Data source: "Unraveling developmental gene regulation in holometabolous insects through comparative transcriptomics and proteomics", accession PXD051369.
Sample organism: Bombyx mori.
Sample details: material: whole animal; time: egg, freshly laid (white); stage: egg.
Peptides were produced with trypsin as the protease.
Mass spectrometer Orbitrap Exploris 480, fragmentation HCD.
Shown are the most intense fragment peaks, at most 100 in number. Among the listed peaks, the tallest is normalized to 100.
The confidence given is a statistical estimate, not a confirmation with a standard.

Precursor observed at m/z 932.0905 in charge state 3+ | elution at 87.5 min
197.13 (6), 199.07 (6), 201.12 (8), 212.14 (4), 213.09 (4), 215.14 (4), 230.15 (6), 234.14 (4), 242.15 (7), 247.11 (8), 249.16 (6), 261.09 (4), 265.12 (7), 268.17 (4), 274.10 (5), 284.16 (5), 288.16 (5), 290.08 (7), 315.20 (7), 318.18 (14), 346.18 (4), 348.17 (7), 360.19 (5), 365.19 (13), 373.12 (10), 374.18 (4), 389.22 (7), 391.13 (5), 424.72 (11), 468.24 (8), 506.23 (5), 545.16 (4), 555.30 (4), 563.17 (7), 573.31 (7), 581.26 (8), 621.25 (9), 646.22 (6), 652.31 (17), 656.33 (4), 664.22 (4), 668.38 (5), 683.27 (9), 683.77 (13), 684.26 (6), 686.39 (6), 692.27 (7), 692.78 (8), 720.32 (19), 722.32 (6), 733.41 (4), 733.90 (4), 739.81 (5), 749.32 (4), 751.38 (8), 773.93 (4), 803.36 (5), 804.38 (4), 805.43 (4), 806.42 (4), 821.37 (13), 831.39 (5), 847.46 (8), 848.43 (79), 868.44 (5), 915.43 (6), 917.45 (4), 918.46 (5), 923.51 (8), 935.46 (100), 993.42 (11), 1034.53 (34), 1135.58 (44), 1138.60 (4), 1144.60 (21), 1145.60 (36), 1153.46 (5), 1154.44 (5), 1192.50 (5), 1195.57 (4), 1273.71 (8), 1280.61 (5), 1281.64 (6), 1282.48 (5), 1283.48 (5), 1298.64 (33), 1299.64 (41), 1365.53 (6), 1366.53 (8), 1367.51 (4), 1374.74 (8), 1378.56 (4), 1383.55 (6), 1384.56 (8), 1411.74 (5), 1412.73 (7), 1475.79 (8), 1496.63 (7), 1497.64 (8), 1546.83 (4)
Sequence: KM(ox)ETDVTGDC(cam)ETLYTVSPVASEW(kyn)R
P(correct): 90%
Mods: oxidation on M2, carbamidomethylation on C10 and oxidation to kynurenine on W23 | Formula: C117H184N30O45S2 | Error: +0.8 ppm | Intensity explained: 67% | Bond coverage: 16 of 23 | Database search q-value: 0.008 | Stretches of unproven order: K1-T4, G8-D9, A20-E22, W23-R24
Assignments: 365.19: y2, 652.31: y5, 751.38: y6, 848.43: y7, 424.72: y7^2, 935.46: y8, 1034.53: y9, 1135.58: y10, 1298.64: y11, 1411.74: y12, 506.23: b4, 621.25: b5, 720.32: b6, 821.37: b7, 993.42: b9, 1153.46: b10, 1282.48: b11, 1383.55: b12, 692.27: b12^2, 1496.63: b13, 348.17: y2-NH3, 831.39: y7-NH3, 917.45: y8-H2O, 1280.61: y11-H2O, 212.14: b2-CH4SO, 656.33: b6-CH4SO, 803.36: b7-H2O, 1365.53: b12-H2O, 1366.53: b12-NH3, 683.27: b12-H2O^2, 683.77: b12-NH3^2, 739.81: b13-H2O^2, 197.13: int PV, 201.12: int VT, 215.14: int TL, 247.11: int YT-H2O, 265.12: int YT, 268.17: int PVA, 274.10: int TGD, 284.16: int VSP, 288.16: int TVS, 290.08: int C(cam)E, 373.12: int C(cam)ET-H2O, 391.13: int C(cam)ET, 692.78: b12^2 13C, 1283.48: b11 13C, 1299.64: y11 13C, 1384.56: b12 13C, 1412.73: y12 13C, 1497.64: b13 13C